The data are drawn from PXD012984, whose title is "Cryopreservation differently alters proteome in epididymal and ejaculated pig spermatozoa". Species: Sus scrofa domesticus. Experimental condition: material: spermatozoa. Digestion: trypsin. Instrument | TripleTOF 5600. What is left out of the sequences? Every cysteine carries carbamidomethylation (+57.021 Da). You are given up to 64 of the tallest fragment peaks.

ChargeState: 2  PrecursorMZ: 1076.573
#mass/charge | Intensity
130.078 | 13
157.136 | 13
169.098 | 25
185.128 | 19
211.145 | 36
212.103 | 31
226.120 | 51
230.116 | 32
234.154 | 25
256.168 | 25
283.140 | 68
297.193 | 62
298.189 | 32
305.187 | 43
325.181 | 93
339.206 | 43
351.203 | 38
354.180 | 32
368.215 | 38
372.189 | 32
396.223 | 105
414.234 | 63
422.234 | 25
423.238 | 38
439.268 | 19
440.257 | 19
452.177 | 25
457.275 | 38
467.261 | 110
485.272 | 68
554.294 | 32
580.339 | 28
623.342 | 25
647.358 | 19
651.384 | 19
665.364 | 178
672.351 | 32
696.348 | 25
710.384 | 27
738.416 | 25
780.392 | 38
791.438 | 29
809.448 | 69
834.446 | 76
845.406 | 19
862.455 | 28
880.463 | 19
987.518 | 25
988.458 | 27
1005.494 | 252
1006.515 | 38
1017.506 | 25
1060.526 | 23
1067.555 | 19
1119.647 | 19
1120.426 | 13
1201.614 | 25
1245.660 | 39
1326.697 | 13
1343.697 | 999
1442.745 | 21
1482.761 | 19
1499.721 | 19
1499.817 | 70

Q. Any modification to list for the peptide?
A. None.

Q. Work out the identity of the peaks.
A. {"a2": 157.14, "int. AP": 169.10, "b2": 185.13, "int. PL": 211.15, "int. ASA-18": 212.10, "int. QP": 226.12, "int. ASA": 230.12, "b3": 256.17, "b4-18": 325.18, "int. QPQ": 354.18, "b5-18": 396.22, "b5": 414.23, "y3": 423.24, "a6": 457.28, "b6-18": 467.26, "b6": 485.27, "y5-18": 647.36, "y5": 665.36, "y11^2+": 672.35, "b9": 710.38, "y6": 780.39, "b10-18": 791.44, "b10": 809.45, "y15^2+": 834.45, "y8-17": 988.46, "y8": 1005.49, "prec-18^2+": 1067.56, "y11": 1343.70, "y12": 1442.75, "y13-17": 1482.76}

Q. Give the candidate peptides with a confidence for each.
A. ALASAAPAGVPLQPQDLEFTR [confident]

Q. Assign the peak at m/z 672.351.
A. The peak at m/z 672.351 belongs to y11^2+, i.e. the last 11 residues (PLQPQDLEFTR), charge 2+.

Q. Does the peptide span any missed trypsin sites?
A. Zero.

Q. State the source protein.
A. Cytochrome b-c1 complex subunit 2, mitochondrial (A0A480ZC83), residues 25 to 45; number of other genes with the same peptide: 6.